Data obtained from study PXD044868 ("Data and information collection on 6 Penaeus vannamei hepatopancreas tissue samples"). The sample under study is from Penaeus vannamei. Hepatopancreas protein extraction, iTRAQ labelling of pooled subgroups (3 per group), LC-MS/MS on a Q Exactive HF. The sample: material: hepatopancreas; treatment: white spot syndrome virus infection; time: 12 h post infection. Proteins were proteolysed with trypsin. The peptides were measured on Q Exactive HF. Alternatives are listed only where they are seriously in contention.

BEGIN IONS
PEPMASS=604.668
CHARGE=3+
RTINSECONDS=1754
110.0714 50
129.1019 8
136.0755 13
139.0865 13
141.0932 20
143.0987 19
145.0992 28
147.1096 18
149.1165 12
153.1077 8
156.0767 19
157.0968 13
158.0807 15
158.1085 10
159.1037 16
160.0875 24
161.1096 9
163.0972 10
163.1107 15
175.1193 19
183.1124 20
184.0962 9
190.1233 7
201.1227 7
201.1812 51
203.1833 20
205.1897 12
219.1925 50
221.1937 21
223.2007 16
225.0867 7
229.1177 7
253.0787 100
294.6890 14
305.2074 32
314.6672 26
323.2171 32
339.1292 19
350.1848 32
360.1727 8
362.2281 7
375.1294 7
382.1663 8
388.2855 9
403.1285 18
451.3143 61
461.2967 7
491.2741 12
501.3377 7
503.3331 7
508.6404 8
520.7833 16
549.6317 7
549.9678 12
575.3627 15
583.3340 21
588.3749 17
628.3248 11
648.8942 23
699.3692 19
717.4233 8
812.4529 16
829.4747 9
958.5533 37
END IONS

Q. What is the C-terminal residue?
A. K, lysine.

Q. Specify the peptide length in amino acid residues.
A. It has 9 residues.

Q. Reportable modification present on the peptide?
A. Yes (acetylation on the N-terminus, an iTRAQ 8-plex tag on K6 and an iTRAQ 8-plex tag on K9).

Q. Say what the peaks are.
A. 110.0714 -> imm(H), 294.6890 -> y2 2+, 375.1294 -> a3, 403.1285 -> b3, 451.3143 -> y1, 508.6404 -> y7 3+, 575.3627 -> y4 2+, 588.3749 -> y2, 648.8942 -> y5 2+, 717.4233 -> y3

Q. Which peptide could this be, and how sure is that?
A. {"[Acetyl]-MDNIFK[iTRAQ8plex]EHK[iTRAQ8plex]": "99%"}